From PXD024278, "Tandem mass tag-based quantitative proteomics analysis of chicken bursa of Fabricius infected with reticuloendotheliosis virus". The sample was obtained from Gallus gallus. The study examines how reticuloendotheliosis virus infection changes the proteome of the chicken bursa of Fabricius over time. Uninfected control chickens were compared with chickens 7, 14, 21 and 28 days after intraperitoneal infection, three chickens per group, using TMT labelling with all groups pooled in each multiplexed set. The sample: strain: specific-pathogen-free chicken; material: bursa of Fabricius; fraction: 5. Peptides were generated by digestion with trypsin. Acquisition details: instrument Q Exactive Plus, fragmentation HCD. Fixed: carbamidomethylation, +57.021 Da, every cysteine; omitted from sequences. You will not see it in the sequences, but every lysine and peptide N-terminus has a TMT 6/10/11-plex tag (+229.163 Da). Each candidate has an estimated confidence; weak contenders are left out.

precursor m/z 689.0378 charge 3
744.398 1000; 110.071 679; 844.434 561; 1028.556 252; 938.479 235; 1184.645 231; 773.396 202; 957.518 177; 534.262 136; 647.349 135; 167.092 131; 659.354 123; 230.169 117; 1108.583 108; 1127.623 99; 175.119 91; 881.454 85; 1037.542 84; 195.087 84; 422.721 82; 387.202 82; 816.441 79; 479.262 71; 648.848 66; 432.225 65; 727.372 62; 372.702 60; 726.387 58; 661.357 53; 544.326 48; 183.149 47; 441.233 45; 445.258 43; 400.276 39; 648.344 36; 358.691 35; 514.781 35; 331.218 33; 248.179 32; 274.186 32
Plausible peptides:
1. TNVN[Deamidated]GGAIAVGHPLGASGSR [confident]
Modifications: deamidation on N4 | Molecular formula: C84[13C]4H146N27[15N]O29 | Calculated mass: 2064.0915 Da | Cleavages seen: 14 of 19 | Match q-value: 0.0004 | Neutral mass: 2064.092 Da | Order taken from the database: G15-S19
Annotation: H immonium = 110.071 | internal-GH-CO = 167.092 | y(1) = 175.119 | internal-GH = 195.087 | cleaved tag = 230.169 | b(1) = 331.218 | y(8)^2+ = 372.702 | y(9)-H2O^2+ = 432.225 | y(9)^2+ = 441.233 | b(2) = 445.258 | y(6) = 534.262 | b(3) = 544.326 | y(7) = 647.349 | b(4) = 659.354 | b(12)^2+ = 661.357 | y(8)-H2O = 726.387 | y(8)-NH3 = 727.372 | y(8) = 744.398 | b(6) = 773.396 | a(7) = 816.441 | b(7) = 844.434 | y(9) = 881.454 | y(10) = 938.479 | b(8) = 957.518 | b(9) = 1028.556 | y(11) = 1037.542 | y(12) = 1108.583 | b(10) = 1127.623 | b(11) = 1184.645